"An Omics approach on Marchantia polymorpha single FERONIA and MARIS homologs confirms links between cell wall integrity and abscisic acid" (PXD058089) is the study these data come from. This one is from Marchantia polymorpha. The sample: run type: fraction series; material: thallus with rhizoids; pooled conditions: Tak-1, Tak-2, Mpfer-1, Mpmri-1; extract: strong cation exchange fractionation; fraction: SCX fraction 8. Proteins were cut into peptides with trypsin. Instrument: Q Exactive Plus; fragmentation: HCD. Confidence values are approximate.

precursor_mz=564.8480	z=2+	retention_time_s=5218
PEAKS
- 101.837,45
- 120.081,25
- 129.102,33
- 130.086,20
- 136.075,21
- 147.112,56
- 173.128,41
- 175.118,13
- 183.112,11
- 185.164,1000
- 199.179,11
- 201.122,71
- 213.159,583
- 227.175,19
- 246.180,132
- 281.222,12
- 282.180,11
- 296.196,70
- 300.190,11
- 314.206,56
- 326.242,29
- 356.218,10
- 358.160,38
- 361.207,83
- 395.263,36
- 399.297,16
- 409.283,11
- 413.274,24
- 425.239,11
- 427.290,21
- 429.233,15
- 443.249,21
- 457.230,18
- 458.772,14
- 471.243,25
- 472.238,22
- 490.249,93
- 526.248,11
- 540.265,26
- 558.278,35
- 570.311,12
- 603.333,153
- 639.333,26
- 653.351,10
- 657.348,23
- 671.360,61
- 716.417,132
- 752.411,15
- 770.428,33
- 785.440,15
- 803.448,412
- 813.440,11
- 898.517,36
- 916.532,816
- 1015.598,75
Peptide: LVLSLLEDVK, 99%
Mods: none
Molecular formula: C52H93N11O16
Cleavages seen: 9 of 9
Source protein: EF-hand domain-containing protein (Mp_5g14100, A0AAF6BI70)
Order taken from the database: none
Peak identities:
129.102	y1-H2O+
130.086	y1-NH3+
147.112	y1+
173.128	int LS-CO
183.112	int LS-H2O
185.164	a2+
199.179	int LL-CO
201.122	int LS
213.159	b2+
227.175	int LL
246.180	y2+
282.180	int VLS-H2O
296.196	int LSL-H2O
300.190	int VLS
314.206	int LSL
326.242	b3+
356.218	int LLE
358.160	int LED
361.207	y3+
395.263	b4-H2O+
413.274	b4+
427.290	int LSLL
443.249	int SLLE
457.230	int LEDV
458.772	y8++
471.243	int LLED
472.238	y4-H2O+
490.249	y4+
603.333	y5+
716.417	y6+
785.440	y7-H2O+
803.448	y7+
898.517	y8-H2O+
916.532	y8+
1015.598	y9+